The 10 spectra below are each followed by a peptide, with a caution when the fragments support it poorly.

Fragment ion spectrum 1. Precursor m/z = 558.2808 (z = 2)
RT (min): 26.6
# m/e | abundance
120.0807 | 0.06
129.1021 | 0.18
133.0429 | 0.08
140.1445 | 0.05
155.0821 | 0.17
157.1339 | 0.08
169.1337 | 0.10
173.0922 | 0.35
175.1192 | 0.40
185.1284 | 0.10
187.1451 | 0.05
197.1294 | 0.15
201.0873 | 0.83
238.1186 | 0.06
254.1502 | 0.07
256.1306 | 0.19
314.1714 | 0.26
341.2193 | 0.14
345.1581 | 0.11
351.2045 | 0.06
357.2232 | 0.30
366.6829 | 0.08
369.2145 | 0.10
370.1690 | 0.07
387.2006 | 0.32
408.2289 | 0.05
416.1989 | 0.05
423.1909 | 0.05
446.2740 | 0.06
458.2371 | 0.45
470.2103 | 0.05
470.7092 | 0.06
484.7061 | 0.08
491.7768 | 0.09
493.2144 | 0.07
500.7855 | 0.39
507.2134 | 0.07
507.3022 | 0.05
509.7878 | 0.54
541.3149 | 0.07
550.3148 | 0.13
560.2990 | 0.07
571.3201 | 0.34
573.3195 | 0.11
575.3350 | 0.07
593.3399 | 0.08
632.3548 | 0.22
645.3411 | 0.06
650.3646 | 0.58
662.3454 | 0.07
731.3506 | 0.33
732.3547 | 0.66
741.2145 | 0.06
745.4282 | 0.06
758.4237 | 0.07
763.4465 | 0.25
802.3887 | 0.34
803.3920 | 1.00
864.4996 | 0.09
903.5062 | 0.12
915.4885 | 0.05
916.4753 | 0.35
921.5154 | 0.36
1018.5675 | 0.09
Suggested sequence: AQ(deam)IAC(cam)LAPDR
ID confidence: 0.99
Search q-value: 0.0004
Peak annotations:
201.0873 b2
458.2371 y4
175.1192 y1
173.0922 a2
802.3887 y7
571.3201 y5
731.3506 y6
387.2006 y3
314.1714 b3
345.1581 int(IAC(cam))
133.0429 imm. C(cam)
370.1690 y3-NH3
416.1989 int(AC(cam)LA)

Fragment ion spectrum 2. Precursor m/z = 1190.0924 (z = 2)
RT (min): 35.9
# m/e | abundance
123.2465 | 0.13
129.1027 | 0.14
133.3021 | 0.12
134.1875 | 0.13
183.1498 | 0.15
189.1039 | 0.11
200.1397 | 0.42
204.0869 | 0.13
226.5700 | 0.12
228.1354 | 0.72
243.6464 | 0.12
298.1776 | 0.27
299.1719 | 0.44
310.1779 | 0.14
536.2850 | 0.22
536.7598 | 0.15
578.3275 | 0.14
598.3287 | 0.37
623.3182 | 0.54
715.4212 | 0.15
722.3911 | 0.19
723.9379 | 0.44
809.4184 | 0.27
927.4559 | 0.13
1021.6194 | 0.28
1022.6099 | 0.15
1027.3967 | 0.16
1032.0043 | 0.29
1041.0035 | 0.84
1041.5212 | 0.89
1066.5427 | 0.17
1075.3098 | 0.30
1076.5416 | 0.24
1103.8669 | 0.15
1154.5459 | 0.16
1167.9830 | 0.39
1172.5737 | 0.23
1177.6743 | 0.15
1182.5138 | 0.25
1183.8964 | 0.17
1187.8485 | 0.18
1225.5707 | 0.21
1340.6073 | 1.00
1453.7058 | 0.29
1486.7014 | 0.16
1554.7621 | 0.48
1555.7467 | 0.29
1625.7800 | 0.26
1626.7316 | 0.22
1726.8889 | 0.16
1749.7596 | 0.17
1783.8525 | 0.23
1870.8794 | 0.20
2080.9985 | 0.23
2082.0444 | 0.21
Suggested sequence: NIAPISGTATIN(deam)NNSTSVSGFANK
ID confidence: 0.80
Competing matches: NIAPISGTATINN(deam)NSTSVSGFANK (prob. 0.10); NIAPISGTATINNN(deam)STSVSGFANK (prob. 0.10)
Peak annotations for the leading candidate:
1340.6073 y13
1041.0035 y21++
228.1354 b2
623.3182 y6
1554.7621 y15
299.1719 b3
200.1397 a2
1453.7058 y14
1032.0043 y21-H2O++
809.4184 y8
298.1776 int(PIS)
1625.7800 y16
1076.5416 y22++
1783.8525 y18
2080.9985 y21
536.2850 y5
1225.5707 y12
1870.8794 y19
722.3911 y7
578.3275 b6-H2O
129.1027 y1-H2O

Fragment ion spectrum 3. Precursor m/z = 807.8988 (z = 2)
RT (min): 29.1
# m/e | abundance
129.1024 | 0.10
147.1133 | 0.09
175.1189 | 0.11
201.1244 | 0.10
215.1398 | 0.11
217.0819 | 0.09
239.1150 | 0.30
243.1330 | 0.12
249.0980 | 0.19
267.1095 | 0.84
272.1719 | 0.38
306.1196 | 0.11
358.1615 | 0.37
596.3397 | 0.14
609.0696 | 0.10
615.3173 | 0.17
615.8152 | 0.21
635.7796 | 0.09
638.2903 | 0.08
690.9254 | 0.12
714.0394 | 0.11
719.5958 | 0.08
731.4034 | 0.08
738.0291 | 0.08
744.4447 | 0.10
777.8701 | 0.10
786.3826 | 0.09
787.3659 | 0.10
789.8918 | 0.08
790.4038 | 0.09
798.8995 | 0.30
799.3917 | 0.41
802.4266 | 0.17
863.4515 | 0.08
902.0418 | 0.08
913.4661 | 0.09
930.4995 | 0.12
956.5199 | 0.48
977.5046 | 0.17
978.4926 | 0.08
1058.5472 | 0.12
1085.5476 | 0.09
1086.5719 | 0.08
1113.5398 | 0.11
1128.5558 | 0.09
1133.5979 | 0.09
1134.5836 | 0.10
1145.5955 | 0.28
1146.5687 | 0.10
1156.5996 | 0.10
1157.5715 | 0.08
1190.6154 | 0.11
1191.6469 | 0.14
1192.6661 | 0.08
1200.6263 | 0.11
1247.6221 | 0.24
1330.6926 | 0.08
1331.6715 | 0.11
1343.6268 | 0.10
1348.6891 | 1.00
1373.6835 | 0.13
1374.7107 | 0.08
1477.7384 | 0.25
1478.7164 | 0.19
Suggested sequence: HETGGGVNFTLTQ(deam)PR
ID confidence: 0.95
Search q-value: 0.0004
Peak annotations:
1348.6891 y13
267.1095 b2
799.3917 precursor-NH3++
272.1719 y2
239.1150 a2
798.8995 precursor-H2O++
1477.7384 y14
615.8152 y12-NH3++
249.0980 b2-H2O
977.5046 y8
615.3173 y12-H2O++
175.1189 y1
215.1398 int(TL)
1331.6715 y13-NH3
1190.6154 y11
1113.5398 b11
1343.6268 b13
1133.5979 y10
638.2903 b7
1330.6926 y13-H2O

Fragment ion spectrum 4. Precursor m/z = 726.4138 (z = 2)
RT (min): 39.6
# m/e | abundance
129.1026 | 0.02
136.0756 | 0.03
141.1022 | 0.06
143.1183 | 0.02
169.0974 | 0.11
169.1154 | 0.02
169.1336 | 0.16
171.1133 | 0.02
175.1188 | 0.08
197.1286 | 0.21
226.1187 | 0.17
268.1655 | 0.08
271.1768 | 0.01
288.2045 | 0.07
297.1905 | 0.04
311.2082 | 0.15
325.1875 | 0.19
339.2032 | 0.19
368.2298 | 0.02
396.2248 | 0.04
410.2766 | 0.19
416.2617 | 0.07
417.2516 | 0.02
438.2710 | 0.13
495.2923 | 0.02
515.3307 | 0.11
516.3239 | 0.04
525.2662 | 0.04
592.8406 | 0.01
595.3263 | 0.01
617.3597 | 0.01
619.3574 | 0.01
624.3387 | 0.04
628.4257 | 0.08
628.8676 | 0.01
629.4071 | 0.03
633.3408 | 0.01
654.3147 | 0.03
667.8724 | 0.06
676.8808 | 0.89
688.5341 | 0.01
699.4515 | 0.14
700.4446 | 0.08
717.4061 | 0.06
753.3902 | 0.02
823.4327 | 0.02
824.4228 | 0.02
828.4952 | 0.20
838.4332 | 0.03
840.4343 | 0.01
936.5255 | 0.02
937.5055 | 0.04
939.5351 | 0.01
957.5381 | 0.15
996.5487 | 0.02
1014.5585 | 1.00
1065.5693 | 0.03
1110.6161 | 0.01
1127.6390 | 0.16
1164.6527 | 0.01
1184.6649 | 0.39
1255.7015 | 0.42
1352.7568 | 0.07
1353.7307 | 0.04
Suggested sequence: VPAGIGEQ(deam)AIVQIR
ID confidence: 0.98
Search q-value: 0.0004
Peak annotations:
1014.5585 y9
676.8808 y13++
1255.7015 y12
1184.6649 y11
197.1286 b2
828.4952 y7
410.2766 a5
325.1875 b4
339.2032 int(PAGI)
226.1187 int(PAG)
1127.6390 y10
169.1336 a2
957.5381 y8
699.4515 y6
438.2710 b5
169.0974 int(PA)
515.3307 y4
268.1655 b3
175.1188 y1
416.2617 y3
288.2045 y2
1352.7568 y13
141.1022 int(PA-CO)
667.8724 y13-H2O++
717.4061 precursor-H2O++
396.2248 int(PAGIG)
937.5055 b10
297.1905 a4
525.2662 int(PAGIGE)
624.3387 b7
824.4228 b9
495.2923 b6
996.5487 y9-H2O
143.1183 int(GI-CO)
171.1133 int(GI)
271.1768 y2-NH3
592.8406 y11++
939.5351 y8-H2O
1110.6161 y10-NH3

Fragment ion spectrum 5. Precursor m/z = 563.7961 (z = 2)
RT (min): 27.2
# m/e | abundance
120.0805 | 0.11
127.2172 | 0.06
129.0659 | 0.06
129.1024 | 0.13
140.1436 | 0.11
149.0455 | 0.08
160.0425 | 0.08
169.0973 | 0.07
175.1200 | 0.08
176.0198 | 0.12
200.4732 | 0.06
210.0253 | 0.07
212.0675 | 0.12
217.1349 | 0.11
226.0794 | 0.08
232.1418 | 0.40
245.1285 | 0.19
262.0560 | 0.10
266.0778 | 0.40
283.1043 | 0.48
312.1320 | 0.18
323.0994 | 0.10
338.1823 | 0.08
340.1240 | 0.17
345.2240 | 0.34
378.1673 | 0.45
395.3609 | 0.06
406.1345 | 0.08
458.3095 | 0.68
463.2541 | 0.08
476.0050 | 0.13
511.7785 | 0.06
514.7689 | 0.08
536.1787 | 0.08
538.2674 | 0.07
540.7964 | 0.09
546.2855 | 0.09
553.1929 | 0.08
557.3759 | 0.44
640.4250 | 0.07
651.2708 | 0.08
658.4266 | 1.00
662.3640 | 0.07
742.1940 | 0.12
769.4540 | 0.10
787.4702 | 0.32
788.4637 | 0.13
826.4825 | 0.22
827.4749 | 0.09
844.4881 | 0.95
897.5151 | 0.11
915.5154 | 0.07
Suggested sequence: ND(-h2o)AGETVLLGR
ID confidence: 0.90
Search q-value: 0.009
Peak annotations:
658.4266 y6
844.4881 y8
458.3095 y4
283.1043 b3
557.3759 y5
232.1418 y2
266.0778 b3-NH3
345.2240 y3
787.4702 y7
826.4825 y8-H2O
312.1320 a4
340.1240 b4
212.0675 b2
897.5151 y9-H2O
769.4540 y7-H2O
323.0994 b4-NH3
827.4749 y8-NH3
553.1929 b6-NH3
175.1200 y1
651.2708 b7-H2O
915.5154 y9
640.4250 y6-H2O
129.0659 int(AG)

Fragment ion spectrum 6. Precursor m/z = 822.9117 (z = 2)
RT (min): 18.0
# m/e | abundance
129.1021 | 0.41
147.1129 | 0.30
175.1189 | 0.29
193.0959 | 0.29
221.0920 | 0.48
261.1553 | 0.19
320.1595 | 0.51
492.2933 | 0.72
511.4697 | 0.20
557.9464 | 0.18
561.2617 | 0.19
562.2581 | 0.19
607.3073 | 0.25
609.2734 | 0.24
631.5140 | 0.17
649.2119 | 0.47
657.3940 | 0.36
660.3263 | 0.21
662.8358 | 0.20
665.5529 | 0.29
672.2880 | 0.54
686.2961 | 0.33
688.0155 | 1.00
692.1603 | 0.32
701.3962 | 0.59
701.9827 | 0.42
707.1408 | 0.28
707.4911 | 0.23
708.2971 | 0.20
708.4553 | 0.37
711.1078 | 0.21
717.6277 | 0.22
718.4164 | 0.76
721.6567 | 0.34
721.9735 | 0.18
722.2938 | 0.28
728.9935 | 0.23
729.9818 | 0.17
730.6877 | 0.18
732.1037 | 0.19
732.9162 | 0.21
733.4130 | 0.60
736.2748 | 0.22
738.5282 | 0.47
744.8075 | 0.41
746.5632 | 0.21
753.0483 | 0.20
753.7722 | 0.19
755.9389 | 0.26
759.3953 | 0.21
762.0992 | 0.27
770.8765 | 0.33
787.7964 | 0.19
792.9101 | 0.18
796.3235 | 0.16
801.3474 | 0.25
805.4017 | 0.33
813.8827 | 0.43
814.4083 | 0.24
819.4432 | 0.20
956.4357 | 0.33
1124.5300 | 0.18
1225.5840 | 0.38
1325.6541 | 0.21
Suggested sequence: GYVVTNNHVVDNANK as its M+1 isotope
ID confidence: 0.99
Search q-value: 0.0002
Peak annotations:
320.1595 b3
221.0920 b2
813.8827 precursor-NH3++
129.1021 y1-H2O
1225.5840 y11
147.1129 y1
193.0959 a2
660.3263 y6
759.3953 y7
662.8358 y12++
561.2617 y5
261.1553 y2
1124.5300 y10

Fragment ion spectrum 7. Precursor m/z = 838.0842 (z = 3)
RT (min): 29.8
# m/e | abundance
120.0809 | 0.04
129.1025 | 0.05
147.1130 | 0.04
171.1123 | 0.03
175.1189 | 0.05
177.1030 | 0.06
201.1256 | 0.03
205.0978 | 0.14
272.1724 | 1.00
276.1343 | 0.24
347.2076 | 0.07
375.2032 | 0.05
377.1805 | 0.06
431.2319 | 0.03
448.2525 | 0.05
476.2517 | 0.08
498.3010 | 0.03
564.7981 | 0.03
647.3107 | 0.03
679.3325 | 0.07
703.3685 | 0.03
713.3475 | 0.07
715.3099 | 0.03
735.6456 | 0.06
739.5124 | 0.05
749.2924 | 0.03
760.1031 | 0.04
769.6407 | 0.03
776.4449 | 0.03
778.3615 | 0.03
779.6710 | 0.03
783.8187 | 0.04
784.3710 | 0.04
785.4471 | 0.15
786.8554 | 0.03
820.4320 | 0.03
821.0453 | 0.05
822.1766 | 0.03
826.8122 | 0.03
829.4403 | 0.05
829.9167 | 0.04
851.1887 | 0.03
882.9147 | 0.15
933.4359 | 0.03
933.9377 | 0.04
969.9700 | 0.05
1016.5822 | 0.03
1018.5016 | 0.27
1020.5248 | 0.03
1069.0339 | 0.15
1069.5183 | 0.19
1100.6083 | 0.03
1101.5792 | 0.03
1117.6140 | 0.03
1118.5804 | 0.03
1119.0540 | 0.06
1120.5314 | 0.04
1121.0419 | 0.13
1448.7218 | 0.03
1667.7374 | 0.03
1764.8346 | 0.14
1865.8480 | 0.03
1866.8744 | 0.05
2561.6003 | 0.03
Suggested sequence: GFAVTPPELTKEDERYPGHDPR as its M+1 isotope
ID confidence: 0.90
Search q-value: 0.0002
Peak annotations:
272.1724 y2
1018.5016 y17++
276.1343 b3
205.0978 b2
1121.0419 b20++ iso1
476.2517 b5
347.2076 a4
177.1030 a2
375.2032 b4
969.9700 y16++
175.1189 y1
1120.5314 b20++
120.0809 imm. F
201.1256 int(VT)
171.1123 int(AV)

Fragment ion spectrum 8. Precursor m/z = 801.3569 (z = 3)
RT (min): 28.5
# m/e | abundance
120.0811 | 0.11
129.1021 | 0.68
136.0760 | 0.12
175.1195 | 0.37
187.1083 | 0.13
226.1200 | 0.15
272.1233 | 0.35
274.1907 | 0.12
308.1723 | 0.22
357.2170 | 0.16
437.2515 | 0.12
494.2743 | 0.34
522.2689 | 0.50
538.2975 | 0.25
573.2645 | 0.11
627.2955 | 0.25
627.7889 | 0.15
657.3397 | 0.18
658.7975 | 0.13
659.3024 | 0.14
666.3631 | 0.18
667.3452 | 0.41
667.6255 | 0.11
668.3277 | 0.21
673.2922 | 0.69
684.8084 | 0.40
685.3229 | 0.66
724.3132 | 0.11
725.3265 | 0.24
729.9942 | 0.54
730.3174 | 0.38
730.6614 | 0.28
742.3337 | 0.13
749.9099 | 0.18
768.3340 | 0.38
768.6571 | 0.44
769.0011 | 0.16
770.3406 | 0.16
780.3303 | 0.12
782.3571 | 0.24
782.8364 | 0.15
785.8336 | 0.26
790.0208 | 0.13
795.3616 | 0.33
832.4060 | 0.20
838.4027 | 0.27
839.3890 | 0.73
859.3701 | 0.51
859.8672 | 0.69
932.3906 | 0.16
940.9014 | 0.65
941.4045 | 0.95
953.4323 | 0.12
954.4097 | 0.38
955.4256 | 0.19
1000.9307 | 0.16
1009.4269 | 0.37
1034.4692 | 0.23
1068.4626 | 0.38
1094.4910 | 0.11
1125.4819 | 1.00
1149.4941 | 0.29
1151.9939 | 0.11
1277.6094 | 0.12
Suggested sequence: VDGLHYFSDDKGN(deam)DGDQTYVR
ID confidence: 0.65
Competing matches: VDGLHYFSDDKGNDGDQ(deam)TYVR (prob. 0.35)
Peak annotations for the leading candidate:
1125.4819 y10
941.4045 y16++ iso1
859.8672 b16-H2O++
685.3229 b6
940.9014 y16++
729.9942 y19+++
859.3701 y15++
522.2689 b5
684.8084 y12++
1068.4626 y9
768.3340 y20+++
175.1195 y1
1009.4269 y17++
272.1233 b3
494.2743 a5
795.3616 precursor-H2O+++
1149.4941 b10
838.4027 y7
785.8336 y14++
627.2955 y11++
538.2975 y4
725.3265 b13++
1034.4692 b9
308.1723 int(GLH)
832.4060 b7
666.3631 y5
657.3397 a6
932.3906 y16-NH3++
1000.9307 y17-NH3++
782.8364 b14++
659.3024 b12-NH3++
658.7975 b12-H2O++
187.1083 a2
953.4323 y8
437.2515 y3
136.0760 imm. Y
274.1907 y2
1151.9939 y20++
1094.4910 y19++
120.0811 imm. F

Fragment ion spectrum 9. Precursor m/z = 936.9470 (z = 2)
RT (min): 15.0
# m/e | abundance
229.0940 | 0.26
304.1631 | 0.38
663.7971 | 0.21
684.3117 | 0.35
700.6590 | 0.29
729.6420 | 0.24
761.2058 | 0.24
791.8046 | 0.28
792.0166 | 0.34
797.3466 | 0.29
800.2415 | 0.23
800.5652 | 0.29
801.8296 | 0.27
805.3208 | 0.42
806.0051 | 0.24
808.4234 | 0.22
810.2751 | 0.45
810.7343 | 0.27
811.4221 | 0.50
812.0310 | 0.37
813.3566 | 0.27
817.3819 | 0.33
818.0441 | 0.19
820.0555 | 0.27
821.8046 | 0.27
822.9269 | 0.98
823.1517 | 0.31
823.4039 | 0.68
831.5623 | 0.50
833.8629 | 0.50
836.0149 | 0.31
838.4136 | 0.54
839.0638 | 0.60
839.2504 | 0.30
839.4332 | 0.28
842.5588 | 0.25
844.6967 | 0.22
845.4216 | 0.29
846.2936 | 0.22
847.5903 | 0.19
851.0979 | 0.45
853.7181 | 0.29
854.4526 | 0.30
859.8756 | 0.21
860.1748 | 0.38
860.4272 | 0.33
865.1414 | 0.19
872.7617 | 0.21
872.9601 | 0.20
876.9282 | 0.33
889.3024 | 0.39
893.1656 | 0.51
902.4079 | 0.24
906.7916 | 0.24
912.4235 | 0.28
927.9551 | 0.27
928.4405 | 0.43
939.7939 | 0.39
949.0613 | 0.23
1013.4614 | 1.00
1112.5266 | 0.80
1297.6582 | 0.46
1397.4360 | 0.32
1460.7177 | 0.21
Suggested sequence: NNPSYK(cam)VTVEGHADER
ID confidence: 0.90
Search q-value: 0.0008
Peak annotations:
1013.4614 y9
1112.5266 y10
1297.6582 y11
928.4405 precursor-NH3++
304.1631 y2
684.3117 y6
860.4272 b7
912.4235 y8
813.3566 y7
927.9551 precursor-H2O++
229.0940 b2
1460.7177 y12

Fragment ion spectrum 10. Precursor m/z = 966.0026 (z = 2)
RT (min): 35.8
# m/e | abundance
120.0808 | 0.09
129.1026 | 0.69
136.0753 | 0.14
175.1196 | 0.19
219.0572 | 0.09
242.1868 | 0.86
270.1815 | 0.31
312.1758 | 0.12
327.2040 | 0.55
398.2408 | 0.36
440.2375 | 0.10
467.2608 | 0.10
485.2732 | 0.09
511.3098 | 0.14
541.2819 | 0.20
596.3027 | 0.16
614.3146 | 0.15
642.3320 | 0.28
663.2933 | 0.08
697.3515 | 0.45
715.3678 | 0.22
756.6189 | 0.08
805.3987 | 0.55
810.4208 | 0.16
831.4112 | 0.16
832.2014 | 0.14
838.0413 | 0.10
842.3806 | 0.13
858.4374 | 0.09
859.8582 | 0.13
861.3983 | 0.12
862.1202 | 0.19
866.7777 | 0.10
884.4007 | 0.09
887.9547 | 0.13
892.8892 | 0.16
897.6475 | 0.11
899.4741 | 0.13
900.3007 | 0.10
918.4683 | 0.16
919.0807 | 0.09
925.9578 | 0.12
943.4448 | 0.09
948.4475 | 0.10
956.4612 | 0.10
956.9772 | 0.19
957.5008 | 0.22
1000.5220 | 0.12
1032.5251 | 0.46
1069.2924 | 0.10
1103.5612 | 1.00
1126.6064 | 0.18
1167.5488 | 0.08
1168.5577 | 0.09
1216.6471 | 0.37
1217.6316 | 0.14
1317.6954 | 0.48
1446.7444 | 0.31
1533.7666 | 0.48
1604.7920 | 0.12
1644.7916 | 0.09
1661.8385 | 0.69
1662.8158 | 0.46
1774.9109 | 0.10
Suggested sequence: (cam)-VLGASETIANIYTTQHR
ID confidence: 0.90
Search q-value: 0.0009
Peak annotations:
1103.5612 y9
242.1868 a2
1661.8385 y15
129.1026 a1
805.3987 y6
327.2040 b3
1533.7666 y13
1317.6954 y11
1032.5251 y8
697.3515 b7-H2O
1216.6471 y10
398.2408 b4
270.1815 b2
1446.7444 y12
642.3320 y5
957.5008 precursor-NH3++
715.3678 b7
541.2819 y4
175.1196 y1
1126.6064 b11
831.4112 y15++
918.4683 y7
596.3027 b6-H2O
614.3146 b6
136.0753 imm. Y
887.9547 y16++
899.4741 b9
312.1758 y2
1604.7920 y14
440.2375 y3
1774.9109 y16
467.2608 b5-H2O
485.2732 b5
1644.7916 y15-NH3

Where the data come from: The protease here was trypsin. The instrument in this experiment was LTQ Orbitrap Elite; ions were fragmented by HCD.